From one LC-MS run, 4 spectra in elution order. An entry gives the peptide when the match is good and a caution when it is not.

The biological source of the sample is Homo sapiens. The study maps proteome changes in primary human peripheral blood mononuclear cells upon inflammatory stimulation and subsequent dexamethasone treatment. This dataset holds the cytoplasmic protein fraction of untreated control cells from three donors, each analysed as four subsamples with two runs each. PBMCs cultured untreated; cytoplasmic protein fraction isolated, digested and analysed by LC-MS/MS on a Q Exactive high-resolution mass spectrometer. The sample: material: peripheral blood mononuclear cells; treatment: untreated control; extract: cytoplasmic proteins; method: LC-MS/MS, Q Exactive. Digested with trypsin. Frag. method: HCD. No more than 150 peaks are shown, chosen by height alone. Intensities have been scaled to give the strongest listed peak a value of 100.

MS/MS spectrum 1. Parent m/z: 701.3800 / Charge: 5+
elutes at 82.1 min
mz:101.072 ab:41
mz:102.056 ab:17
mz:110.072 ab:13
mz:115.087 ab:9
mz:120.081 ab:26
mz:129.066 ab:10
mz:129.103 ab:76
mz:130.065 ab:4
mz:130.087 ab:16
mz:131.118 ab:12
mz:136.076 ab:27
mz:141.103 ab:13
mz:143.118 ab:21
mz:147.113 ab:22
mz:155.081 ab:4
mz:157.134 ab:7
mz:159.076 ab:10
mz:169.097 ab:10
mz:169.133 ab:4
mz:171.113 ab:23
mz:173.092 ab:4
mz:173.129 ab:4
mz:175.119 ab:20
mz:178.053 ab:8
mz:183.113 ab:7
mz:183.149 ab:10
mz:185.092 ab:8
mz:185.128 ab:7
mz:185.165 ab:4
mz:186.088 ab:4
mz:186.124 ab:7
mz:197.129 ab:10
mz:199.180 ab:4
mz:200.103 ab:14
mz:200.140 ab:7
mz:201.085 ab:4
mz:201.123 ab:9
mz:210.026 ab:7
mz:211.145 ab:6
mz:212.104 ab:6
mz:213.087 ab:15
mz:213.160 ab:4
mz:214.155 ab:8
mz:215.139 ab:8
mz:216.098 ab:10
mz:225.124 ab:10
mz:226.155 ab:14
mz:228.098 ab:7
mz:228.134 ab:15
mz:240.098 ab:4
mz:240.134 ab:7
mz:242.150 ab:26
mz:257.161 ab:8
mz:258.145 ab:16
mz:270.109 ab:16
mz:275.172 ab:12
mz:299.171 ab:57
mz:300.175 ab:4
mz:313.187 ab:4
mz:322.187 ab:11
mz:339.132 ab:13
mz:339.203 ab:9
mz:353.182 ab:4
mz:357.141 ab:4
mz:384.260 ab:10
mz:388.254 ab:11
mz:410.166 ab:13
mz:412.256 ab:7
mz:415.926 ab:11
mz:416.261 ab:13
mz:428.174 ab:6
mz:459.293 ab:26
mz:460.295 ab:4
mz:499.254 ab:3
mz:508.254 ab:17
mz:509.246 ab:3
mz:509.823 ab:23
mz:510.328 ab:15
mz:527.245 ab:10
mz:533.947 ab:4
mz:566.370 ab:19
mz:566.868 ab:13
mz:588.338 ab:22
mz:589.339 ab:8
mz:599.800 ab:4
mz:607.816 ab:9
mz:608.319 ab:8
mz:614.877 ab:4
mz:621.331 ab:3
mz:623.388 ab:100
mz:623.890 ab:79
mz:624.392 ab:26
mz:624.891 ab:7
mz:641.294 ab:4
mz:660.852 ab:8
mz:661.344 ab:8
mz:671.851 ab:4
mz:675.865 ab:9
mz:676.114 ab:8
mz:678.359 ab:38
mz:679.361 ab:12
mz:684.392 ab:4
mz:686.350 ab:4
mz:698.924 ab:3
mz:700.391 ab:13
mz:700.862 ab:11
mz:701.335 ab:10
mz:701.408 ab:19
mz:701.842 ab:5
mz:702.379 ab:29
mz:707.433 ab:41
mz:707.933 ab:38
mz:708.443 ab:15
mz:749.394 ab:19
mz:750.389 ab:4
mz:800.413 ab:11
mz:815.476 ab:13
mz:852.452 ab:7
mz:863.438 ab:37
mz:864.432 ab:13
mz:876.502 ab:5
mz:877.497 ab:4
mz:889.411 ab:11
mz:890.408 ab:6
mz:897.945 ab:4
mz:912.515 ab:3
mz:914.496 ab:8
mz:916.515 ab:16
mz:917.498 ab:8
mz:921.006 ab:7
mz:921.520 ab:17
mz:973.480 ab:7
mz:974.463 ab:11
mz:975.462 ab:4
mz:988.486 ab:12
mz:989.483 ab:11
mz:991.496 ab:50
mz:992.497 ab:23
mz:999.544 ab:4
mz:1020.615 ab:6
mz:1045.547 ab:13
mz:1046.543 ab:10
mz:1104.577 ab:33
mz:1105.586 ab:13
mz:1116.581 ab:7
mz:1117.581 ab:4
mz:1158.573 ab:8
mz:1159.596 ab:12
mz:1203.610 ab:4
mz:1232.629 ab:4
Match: PKKKPTPIQLNPAPDGSAVNGTSSAETNLEALQK with an M+1 precursor
Estimated probability: 0.80
Not ruled out: PKKKPTPIQLNPAPDGSAVN(+0.98)GTSSAETNLEALQK [0.10]
Taxon: Homo sapiens
Labelled peaks (top candidate):
- b11++, 623.388
- b11++ isotope, 623.890
- y1-H2O, 129.103
- b13++, 707.433
- imm Q, 101.072
- b13++ isotope, 707.933
- b11++ 2nd isotope, 624.392
- y4, 459.293
- b9++, 509.823
- y5, 588.338
- y1, 147.113
- b10++, 566.370
- imm E, 102.056
- y1-NH3, 130.087
- y8, 916.515
- y2-NH3, 258.145
- internal-PDG, 270.109
- b9++ isotope, 510.328
- b2, 226.155
- b10++ isotope, 566.868
- y7, 815.476
- y9, 1045.547
- b11+++ isotope, 416.261
- y2, 275.172
- b11+++, 415.926
- y3, 388.254
- internal-PDGSAV, 527.245
- y9 isotope, 1046.543
- internal-GSA, 216.098
- internal-PIQ, 339.203
- y5 isotope, 589.339
- y2-H2O, 257.161
- b11++ 3rd isotope, 624.891
- y10, 1116.581
- b18++, 921.006
- b17-H2O++, 876.502
- y11, 1203.610
- internal-PDGS, 357.141
- y4 isotope, 460.295
- internal-ALQ, 313.187
- y10 isotope, 1117.581
- y6-NH3, 684.392
- b11-NH3++, 614.877
- b18-NH3++, 912.515
- b13-NH3++, 698.924

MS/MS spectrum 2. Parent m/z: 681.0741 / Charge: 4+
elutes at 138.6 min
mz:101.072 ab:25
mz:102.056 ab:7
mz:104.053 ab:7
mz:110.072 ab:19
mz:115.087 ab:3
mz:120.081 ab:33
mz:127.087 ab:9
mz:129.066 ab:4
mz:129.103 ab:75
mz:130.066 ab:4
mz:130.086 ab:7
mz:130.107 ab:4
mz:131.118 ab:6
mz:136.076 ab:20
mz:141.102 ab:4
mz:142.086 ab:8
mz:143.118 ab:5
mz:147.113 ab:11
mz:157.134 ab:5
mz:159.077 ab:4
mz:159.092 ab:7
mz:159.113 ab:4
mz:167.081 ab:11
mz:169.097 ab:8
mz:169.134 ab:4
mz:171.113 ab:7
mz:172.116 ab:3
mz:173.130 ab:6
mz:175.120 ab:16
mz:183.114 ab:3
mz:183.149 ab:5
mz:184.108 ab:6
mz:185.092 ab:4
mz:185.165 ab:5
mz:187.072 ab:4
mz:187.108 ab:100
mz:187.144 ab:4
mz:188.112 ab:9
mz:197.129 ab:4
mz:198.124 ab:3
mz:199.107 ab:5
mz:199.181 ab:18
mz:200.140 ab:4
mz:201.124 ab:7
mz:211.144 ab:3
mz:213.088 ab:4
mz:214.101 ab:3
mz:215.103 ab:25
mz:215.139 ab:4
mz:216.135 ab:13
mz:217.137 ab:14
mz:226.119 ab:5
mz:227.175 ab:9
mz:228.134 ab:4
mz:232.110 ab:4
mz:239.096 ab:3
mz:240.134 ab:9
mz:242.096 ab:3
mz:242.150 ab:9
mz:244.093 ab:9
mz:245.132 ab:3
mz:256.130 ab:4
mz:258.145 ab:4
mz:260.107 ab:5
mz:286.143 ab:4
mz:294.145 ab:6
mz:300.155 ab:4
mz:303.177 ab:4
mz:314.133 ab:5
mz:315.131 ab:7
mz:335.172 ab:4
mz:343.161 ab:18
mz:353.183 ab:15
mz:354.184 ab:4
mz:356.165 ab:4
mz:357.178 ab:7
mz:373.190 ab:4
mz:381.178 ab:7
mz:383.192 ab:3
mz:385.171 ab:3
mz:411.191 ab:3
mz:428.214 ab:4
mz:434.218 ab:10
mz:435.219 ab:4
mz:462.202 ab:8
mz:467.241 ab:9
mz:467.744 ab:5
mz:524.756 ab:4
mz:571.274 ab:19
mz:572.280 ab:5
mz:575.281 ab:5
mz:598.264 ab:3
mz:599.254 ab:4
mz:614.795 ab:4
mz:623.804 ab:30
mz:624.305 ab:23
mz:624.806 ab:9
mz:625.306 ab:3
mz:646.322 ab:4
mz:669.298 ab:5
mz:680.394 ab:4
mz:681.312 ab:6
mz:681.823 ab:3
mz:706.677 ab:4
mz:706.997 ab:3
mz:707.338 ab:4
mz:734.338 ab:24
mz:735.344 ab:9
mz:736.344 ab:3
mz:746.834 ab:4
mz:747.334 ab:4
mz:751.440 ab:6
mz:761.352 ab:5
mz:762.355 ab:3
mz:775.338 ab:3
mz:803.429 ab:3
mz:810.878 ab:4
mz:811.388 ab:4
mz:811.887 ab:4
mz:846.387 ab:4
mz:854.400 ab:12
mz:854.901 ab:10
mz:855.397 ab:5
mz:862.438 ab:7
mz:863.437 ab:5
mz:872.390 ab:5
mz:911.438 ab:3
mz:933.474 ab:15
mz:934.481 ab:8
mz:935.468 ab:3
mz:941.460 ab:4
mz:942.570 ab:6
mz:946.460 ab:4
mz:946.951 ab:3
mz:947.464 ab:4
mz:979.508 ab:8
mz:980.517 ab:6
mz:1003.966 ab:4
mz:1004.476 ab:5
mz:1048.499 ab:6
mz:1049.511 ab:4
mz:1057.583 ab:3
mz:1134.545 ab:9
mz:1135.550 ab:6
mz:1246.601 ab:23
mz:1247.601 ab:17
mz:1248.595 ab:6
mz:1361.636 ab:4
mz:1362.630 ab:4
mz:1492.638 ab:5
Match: DVQMLQDAISKMDPTDAKYHMQR
Estimated probability: 0.99
Not ruled out: none in contention
PTMs: none | Elemental formula: C114H185N33O38S3 | Taxon: Homo sapiens
Labelled peaks:
- a2, 187.108
- y10++, 623.804
- b2, 215.103
- imm Q, 101.072
- y5, 734.338
- y10++ isotope, 624.305
- y10, 1246.601
- imm Y, 136.076
- imm H, 110.072
- y4, 571.274
- b3, 343.161
- y10 isotope, 1247.601
- y1, 175.120
- y7, 933.474
- internal-ML-CO, 217.137
- internal-SK, 216.135
- y14++, 854.400
- y14++ isotope, 854.901
- y3, 434.218
- y10++ 2nd isotope, 624.806
- internal-LQ, 242.150
- internal-QD, 244.093
- y5 isotope, 735.344
- a2 isotope, 188.112
- y7++, 467.241
- internal-SKMD, 462.202
- y7 isotope, 934.481
- internal-QDA, 315.131
- y6, 862.438
- internal-IS, 201.124
- internal-PT-CO, 171.113
- internal-LQD, 357.178
- imm M, 104.053
- internal-IS-CO, 173.130
- y10 2nd isotope, 1248.595
- y8, 1048.499
- y14++ 2nd isotope, 855.397
- y9++, 575.281
- internal-QM, 260.107
- internal-PT, 199.107
- y7++ isotope, 467.744
- y17++ isotope, 1004.476
- y4 isotope, 572.280
- y6 isotope, 863.437
- internal-DPT, 314.133
- y2, 303.177
- y16++, 946.460
- internal-QM-CO, 232.110
- y8++, 524.756
- internal-VQ, 228.134
- y3 isotope, 435.219
- y10-H2O++, 614.795
- y11, 1361.636
- internal-DA-CO, 159.077
- y12++ isotope, 747.334
- internal-AK, 200.140
- internal-DP, 213.088
- internal-LQDA, 428.214
- internal-QML, 373.190
- internal-DP-CO, 185.092
- y17++, 1003.966
- y12++, 746.834
- y8 isotope, 1049.511
- internal-DA, 187.072
- y4++, 286.143
- y11 isotope, 1362.630
- y13++, 810.878
- internal-DAI, 300.155
- internal-ML, 245.132
- y10++ 3rd isotope, 625.306
- internal-SK-H2O, 198.124
- internal-IS-H2O, 183.114
- y5 2nd isotope, 736.344
- internal-PTDA, 385.171

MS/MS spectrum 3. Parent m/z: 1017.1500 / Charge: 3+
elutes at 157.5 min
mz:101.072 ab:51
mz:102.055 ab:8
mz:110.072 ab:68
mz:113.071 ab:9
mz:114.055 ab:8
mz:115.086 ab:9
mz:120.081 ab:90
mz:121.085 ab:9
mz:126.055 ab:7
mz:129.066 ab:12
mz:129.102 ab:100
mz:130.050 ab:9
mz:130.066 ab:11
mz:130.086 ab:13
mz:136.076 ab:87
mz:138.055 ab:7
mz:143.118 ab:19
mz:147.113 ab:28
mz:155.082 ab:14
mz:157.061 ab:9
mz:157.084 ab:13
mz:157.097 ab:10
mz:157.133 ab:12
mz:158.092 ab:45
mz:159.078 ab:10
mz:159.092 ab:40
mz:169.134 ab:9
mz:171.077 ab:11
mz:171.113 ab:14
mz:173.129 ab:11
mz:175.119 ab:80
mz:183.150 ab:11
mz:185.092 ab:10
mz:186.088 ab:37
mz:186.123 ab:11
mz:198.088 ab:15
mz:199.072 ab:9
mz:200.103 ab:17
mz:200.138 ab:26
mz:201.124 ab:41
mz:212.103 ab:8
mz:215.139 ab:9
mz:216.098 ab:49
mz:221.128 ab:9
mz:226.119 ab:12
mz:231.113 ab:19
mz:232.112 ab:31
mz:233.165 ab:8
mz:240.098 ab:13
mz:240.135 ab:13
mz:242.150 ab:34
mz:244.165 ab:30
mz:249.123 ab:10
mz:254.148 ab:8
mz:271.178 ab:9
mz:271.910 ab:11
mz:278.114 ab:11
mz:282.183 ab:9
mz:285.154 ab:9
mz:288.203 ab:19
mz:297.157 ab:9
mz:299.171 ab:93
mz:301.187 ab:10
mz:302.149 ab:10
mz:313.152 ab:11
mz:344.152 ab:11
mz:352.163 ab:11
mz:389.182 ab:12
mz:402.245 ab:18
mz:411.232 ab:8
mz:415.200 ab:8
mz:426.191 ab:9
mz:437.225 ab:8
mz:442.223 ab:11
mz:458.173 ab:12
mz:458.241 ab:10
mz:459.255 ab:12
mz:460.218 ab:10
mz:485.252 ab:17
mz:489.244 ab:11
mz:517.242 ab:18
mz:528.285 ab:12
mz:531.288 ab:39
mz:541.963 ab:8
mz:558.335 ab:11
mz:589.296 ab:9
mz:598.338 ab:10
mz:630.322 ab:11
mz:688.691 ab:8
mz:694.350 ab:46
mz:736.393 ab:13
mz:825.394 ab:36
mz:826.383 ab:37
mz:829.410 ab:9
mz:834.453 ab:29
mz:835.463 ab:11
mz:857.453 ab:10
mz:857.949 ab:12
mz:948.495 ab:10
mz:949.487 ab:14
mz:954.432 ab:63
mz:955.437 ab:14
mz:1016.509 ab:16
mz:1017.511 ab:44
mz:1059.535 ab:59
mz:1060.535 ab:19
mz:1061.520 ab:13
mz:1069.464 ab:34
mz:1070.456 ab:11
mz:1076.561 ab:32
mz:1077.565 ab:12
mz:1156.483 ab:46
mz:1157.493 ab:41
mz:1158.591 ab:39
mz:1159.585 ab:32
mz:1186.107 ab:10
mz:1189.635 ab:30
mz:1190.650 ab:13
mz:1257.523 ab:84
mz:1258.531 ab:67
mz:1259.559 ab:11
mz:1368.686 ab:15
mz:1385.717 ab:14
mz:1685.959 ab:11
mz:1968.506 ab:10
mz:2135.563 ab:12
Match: NALWLHVNQLSQQC(+57.02)VTSDEMYEQVR with an M+1 precursor
Estimated probability: 0.90
Not ruled out: none in contention
PTMs: carbamidomethylation on C14 | Elemental formula: C130H202N38O43S2 | Taxon: Homo sapiens
Labelled peaks:
- b3, 299.171
- imm Y, 136.076
- y10, 1257.523
- y1, 175.119
- imm H, 110.072
- y10 isotope, 1258.531
- y7, 954.432
- b9-NH3, 1059.535
- imm Q, 101.072
- internal-SQ, 216.098
- y5, 694.350
- y9, 1156.483
- a2, 158.092
- y9 isotope, 1157.493
- internal-LS, 201.124
- imm W, 159.092
- y4, 531.288
- b2, 186.088
- y6, 825.394
- y8, 1069.464
- internal-QL, 242.150
- b9, 1076.561
- b10, 1189.635
- b7, 834.453
- b9-NH3 isotope, 1060.535
- y3, 402.245
- b4, 485.252
- internal-SQ-H2O, 198.088
- y7 isotope, 955.437
- b9 isotope, 1077.565
- internal-LS-CO, 173.129
- b21++, 1259.559
- b7 isotope, 835.463
- b11-NH3++, 630.322
- b8, 948.495
- b5, 598.338
- a3, 271.178
- imm E, 102.055
- internal-WLH, 437.225

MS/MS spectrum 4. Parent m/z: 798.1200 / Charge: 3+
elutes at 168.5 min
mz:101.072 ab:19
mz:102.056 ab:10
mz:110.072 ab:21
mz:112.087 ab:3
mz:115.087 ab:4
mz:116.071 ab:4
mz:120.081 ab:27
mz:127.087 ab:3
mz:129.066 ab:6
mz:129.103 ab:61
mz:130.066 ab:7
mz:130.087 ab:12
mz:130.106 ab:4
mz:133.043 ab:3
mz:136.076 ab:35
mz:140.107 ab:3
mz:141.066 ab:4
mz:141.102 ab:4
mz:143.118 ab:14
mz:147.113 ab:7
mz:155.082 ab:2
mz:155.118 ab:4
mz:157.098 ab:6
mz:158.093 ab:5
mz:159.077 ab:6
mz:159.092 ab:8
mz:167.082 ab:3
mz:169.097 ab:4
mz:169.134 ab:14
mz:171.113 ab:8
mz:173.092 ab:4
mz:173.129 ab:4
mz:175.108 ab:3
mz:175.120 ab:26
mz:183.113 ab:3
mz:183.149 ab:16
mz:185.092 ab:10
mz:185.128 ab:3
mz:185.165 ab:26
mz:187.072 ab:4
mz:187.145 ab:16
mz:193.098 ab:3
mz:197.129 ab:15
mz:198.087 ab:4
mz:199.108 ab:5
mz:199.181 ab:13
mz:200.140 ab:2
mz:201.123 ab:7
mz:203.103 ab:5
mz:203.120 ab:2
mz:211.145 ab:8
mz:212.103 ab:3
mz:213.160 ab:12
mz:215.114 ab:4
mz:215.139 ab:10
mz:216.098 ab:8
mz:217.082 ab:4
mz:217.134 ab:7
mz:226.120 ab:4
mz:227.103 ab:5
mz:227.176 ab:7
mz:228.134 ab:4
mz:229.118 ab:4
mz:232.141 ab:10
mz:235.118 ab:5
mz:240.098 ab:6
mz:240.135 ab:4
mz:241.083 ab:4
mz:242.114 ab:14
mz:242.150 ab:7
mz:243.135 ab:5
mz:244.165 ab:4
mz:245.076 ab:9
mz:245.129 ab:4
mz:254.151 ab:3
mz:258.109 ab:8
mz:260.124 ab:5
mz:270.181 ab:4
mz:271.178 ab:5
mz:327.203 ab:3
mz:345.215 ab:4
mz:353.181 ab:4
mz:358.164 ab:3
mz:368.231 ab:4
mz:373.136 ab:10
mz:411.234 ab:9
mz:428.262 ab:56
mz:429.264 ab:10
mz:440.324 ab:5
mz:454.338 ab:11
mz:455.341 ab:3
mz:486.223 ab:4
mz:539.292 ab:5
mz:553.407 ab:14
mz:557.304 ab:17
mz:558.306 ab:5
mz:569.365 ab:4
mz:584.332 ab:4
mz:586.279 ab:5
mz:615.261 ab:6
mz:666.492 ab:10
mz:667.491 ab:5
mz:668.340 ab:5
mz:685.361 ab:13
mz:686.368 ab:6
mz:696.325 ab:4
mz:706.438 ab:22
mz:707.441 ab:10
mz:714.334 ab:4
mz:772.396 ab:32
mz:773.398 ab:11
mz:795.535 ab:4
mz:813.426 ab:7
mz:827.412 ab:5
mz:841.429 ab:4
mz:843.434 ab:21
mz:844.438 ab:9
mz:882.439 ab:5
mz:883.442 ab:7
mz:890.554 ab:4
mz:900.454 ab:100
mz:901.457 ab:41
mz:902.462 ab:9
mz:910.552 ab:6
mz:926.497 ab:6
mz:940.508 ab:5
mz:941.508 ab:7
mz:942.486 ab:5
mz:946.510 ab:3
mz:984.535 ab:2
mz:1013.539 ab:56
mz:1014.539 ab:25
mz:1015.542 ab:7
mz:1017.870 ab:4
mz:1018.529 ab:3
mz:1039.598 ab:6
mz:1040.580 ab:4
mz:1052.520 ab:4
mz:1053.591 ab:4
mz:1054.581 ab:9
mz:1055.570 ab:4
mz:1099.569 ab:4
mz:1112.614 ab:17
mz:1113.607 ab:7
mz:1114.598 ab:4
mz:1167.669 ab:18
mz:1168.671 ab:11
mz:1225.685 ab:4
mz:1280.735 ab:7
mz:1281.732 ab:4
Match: LIKVVIEDEQLVLGASQEPVGR
Estimated probability: 0.99
Not ruled out: none in contention
PTMs: none | Elemental formula: C106H182N28O34 | Taxon: Homo sapiens
Labelled peaks:
- y9, 900.454
- internal-VG-CO, 129.103
- y10, 1013.539
- y4, 428.262
- y9 isotope, 901.457
- y7, 772.396
- y1, 175.120
- internal-VI-CO, 185.165
- y10 isotope, 1014.539
- y8, 843.434
- imm Q, 101.072
- b10, 1167.669
- y11, 1112.614
- y5, 557.304
- internal-PV, 197.129
- internal-LG-CO, 143.118
- b3-H2O++, 169.134
- b5, 553.407
- y6, 685.361
- a2, 199.181
- internal-VI, 213.160
- y7 isotope, 773.398
- b4, 454.338
- b10 isotope, 1168.671
- imm E, 102.056
- y4 isotope, 429.264
- y2, 232.141
- internal-IE-CO, 215.139
- b6, 666.492
- internal-DEQ, 373.136
- y9 2nd isotope, 902.462
- y4-NH3, 411.234
- internal-ED, 245.076
- y8 isotope, 844.438
- internal-LG, 171.113
- internal-SQ, 216.098
- internal-EQ, 258.109
- y10 2nd isotope, 1015.542
- b2, 227.176
- b11, 1280.735
- internal-QL, 242.150
- internal-GA, 129.066
- y6 isotope, 686.368
- internal-VG, 157.098
- b8, 910.552
- internal-EQ-H2O, 240.098
- internal-AS, 159.077
- b9, 1039.598
- internal-IKVV, 440.324
- y6-NH3, 668.340
- y1-NH3, 158.093
- y5 isotope, 558.306
- internal-EP-CO, 199.108
- y5-H2O, 539.292
- internal-EP, 227.103
- b6 isotope, 667.491
- internal-IE, 243.135
- y9-H2O, 882.439
- b7, 795.535
- b11 isotope, 1281.732
- internal-AS-H2O, 141.066
- internal-VLG, 270.181
- y2-NH3, 215.114
- y12, 1225.685
- internal-DEQL, 486.223
- internal-SQ-H2O, 198.087
- b10++, 584.332
- internal-VG-CO isotope, 130.106
- internal-ED-CO, 217.082
- imm R-NH3, 112.087
- internal-PVG, 254.151
- b4 isotope, 455.341